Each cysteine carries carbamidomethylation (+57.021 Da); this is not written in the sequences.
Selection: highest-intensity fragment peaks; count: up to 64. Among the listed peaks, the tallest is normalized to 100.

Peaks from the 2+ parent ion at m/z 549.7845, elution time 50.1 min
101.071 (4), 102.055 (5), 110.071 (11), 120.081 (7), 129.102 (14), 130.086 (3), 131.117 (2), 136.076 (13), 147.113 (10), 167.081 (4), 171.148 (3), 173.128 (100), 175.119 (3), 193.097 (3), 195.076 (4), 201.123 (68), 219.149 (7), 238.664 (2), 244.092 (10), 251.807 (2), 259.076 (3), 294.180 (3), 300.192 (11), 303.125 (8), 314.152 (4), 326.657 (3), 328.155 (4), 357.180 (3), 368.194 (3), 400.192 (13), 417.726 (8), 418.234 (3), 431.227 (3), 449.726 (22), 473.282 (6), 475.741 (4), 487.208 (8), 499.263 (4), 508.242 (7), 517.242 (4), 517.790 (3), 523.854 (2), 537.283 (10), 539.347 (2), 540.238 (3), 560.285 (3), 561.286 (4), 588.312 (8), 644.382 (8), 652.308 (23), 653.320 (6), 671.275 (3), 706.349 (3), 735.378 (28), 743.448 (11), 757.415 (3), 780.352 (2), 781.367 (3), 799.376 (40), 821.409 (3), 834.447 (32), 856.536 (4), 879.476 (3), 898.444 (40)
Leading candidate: TVVFDSM[Oxidation]RK, probability 99%
Elemental formula: C47H79N13O15S | Monoisotopic mass: 1097.5539 Da | Matched intensity: 70% | Bond coverage: 6 of 8 | Protein: Superkiller complex protein 2 (SKIC2, Q15477) | Taxon: Homo sapiens | Observed mass: 1097.554 Da
What each peak is: 120.081 [Imm-F]; 129.102 [y1-18]; 130.086 [y1-17]; 147.113 [y1]; 173.128 [a2]; 201.123 [b2]; 300.192 [b3]; 326.657 [y5(2+)]; 368.194 [y6-64(2+)]; 400.192 [y6(2+)]; 417.726 [y7-64(2+)]; 449.726 [y7(2+)]; 473.282 [y4-64]; 499.263 [y8(2+)]; 537.283 [y4]; 588.312 [y5-64]; 652.308 [y5]; 735.378 [y6-64]; 781.367 [y6-18]; 799.376 [y6]; 834.447 [y7-64]; 898.444 [y7]

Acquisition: The specimen is from Homo sapiens. Proteins were digested with trypsin. Peptides were fragmented with HCD.